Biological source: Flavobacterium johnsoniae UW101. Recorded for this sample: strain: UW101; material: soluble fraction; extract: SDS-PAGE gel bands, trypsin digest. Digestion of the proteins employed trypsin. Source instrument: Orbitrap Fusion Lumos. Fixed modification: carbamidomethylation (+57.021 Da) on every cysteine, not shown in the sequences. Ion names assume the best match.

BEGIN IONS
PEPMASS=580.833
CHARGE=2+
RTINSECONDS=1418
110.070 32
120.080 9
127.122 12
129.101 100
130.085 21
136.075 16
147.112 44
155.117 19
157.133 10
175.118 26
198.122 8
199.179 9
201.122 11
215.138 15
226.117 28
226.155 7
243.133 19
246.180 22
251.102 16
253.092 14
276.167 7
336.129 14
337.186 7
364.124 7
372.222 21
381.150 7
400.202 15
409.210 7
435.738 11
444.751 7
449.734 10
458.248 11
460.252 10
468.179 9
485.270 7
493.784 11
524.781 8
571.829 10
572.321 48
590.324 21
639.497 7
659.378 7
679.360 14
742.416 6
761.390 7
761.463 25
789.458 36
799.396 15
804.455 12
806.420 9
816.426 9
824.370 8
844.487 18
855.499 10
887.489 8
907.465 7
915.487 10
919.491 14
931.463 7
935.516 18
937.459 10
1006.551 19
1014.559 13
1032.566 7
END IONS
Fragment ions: y1 (147.112), y2 (246.180), y8 (935.516), y9 (1006.551), b1 (155.117), b2 (226.155), b7 (816.426), b8 (915.487), b8++ (458.248), b9 (1014.559), y1-H2O (129.101), y1-NH3 (130.085), b4-NH3 (409.210), b7-NH3 (799.396), b7-NH3++ (400.202), b8-NH3++ (449.734), a1 (127.122), a8 (887.489), p-H2O++ (571.829), p-NH3++ (572.321), imm. F (120.080)
Call: [Delta:H(2)C(2)]-KAAEFKDVVK (moderate, 75%)
Precursor neutral mass: 1159.651 Da